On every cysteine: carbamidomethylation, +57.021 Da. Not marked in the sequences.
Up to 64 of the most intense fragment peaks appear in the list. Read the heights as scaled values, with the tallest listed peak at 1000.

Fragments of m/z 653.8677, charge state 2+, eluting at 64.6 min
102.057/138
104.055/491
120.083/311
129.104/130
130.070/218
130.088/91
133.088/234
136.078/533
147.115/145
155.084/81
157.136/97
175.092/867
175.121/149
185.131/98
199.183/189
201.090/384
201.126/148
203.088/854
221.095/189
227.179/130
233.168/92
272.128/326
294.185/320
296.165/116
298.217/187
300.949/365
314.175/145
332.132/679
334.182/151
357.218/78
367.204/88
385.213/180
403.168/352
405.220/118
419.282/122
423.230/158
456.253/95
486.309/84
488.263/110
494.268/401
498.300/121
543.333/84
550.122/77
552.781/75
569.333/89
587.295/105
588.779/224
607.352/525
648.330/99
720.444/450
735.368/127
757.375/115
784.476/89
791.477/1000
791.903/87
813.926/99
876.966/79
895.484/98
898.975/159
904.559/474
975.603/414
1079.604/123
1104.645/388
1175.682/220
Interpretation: MAEALAILAEFK, 0.99
Share of listed intensity explained: 70%; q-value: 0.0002; Source protein: Putative exopolyphosphatase, Ppx (BTBSAS_90033, A0A1D2K261); Organism: Brochothrix thermosphacta
Labelled peaks: 102.06 = immonium E; 104.06 = immonium M; 120.08 = immonium F; 129.10 = y1-H2O; 130.09 = y1-NH3; 147.12 = y1; 157.14 = int(AL-CO); 175.09 = a2; 185.13 = int(AL); 199.18 = int(IL-CO); 201.09 = int(AE); 203.09 = b2; 227.18 = int(IL); 272.13 = int(AEA); 294.19 = y2; 296.17 = int(EAL-H2O); 298.22 = int(LAI); 314.18 = int(EAL); 332.13 = b3; 385.21 = int(AEAL); 403.17 = b4; 405.22 = y3-H2O; 423.23 = y3; 494.27 = y4; 587.30 = b6; 607.35 = y5; 720.44 = y6; 791.48 = y7; 904.56 = y8; 975.60 = y9; 1104.65 = y10; 1175.68 = y11

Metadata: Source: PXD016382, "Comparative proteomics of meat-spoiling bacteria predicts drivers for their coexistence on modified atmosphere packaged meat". Conditions of this sample: material: bacterial cells; medium: meat simulation medium; time: exponential growth phase. Protein cleavage by trypsin. Instrument and fragmentation method: Q Exactive HF-X, HCD.